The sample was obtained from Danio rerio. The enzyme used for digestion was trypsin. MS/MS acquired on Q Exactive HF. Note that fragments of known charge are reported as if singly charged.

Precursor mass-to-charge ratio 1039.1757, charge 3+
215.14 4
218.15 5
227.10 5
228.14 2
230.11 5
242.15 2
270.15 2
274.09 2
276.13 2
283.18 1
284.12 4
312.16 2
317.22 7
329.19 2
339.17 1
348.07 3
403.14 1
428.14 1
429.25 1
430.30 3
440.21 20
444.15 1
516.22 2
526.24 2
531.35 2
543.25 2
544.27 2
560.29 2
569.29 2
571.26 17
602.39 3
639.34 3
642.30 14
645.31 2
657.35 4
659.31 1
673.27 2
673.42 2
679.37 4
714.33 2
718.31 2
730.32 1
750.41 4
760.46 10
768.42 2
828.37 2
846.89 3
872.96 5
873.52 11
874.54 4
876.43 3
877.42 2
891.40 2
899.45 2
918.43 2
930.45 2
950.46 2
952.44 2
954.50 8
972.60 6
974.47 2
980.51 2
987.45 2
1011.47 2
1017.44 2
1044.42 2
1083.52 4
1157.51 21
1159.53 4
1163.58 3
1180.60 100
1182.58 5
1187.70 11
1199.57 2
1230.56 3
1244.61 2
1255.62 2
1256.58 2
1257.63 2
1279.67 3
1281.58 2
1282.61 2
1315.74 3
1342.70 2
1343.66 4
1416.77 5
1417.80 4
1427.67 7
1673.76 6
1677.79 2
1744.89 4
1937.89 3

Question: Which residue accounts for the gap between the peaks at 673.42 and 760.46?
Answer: Observed difference: 87.04. Matching residue: serine (S). Residue mass: 87.03.

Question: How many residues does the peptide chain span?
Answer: 29 residues in total.

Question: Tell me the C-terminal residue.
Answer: Lysine [K].

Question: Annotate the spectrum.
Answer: 218.15 y2 +AK; 317.22 y3 +V; 430.30 y4 +I; 531.35 y5 +T; 602.39 y6 +A; 673.42 y7 +A; 760.46 y8 +S; 972.60 y10 +VL; 1187.70 y12 +SQ; 1315.74 y13 +Q; 872.96 y17(2+); 312.16 b3 +[Gln->pyro-Glu]-QSI; 440.21 b4 +Q; 571.26 b5 +M; 642.30 b6 +A; 1044.42 b9 +C[Carbamidomethyl]QN; 1157.51 b10 +L; 1256.58 b11 +V; 230.11 SAA internal; 284.12 DPA internal; 403.14 C[Carbamidomethyl]QN internal; 444.15 DPAC[Carbamidomethyl] internal; 516.22 C[Carbamidomethyl]QNL internal

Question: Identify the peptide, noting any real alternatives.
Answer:
1. [Gln->pyro-Glu]-QSIQMAC[Carbamidomethyl]QNLVDPAC[Carbamidomethyl]TQSQVLSAATIVAK [0.99]

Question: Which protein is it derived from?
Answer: Talin-1 isoform X1 (tln1, A0A8M2B1K5), residues 1490 to 1518.

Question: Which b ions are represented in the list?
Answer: b3, b4, b5, b6, b9, b10 and b11.

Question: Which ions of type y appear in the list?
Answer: y2, y3, y4, y5, y6, y7, y8, y10, y12, y13 and y17.